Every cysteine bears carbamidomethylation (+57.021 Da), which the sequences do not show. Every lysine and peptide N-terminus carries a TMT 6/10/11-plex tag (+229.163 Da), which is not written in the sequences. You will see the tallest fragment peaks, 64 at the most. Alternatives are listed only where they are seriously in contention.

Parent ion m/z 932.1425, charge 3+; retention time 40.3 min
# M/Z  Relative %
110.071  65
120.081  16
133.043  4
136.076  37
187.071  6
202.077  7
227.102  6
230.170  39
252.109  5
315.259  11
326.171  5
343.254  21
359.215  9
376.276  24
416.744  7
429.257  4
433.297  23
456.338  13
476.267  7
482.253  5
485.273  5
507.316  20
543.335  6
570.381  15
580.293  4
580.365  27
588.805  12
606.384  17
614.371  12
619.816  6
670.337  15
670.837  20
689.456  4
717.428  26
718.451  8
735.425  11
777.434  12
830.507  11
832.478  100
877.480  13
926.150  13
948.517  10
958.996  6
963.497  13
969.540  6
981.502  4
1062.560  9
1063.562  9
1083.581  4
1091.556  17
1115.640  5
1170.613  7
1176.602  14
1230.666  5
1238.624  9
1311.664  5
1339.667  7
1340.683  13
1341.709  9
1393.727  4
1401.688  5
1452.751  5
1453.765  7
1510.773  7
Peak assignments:
mz,ion
376.276,y1 +K
433.297,y2 +G
580.365,y3 +F
717.428,y4 +H
359.215,y4++
830.507,y5 +L
1115.640,y8 +GEV
1230.666,y9 +D
1393.727,y10 +Y
343.254,b1 +I
543.335,b3 +AE
614.371,b4 +A
777.434,b5 +Y
963.497,b7 +GE
1091.556,b8 +Q
1238.624,b9 +F
1401.688,b10 +Y
315.259,a1
1063.562,a8
187.071,int(GE)
110.071,imm H
120.081,imm F
136.076,imm Y
230.170,cleaved tag
Putative peptide: IAEAYGEQFYYDGEVLHFGK (prob. 99%)
Modified residues: only the fixed ones | Molecular formula: C126[13C]8H190N26[15N]2O37 | Mass error: +0.0 ppm | Bond coverage: 15 of 19 | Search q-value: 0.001 | Order not shown by the fragments: A2-E3, G6-E7, G13-V15

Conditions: Origin (species): Chryseobacterium sp. P567. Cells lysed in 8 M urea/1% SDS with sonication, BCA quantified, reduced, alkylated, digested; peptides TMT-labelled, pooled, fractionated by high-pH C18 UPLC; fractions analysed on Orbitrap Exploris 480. Sample conditions: strain: WX1; material: cells; time: 24 h; medium: doxycycline degradation medium. Protein cleavage by trypsin. Recorded with HCD fragmentation (instrument: Orbitrap Exploris 480).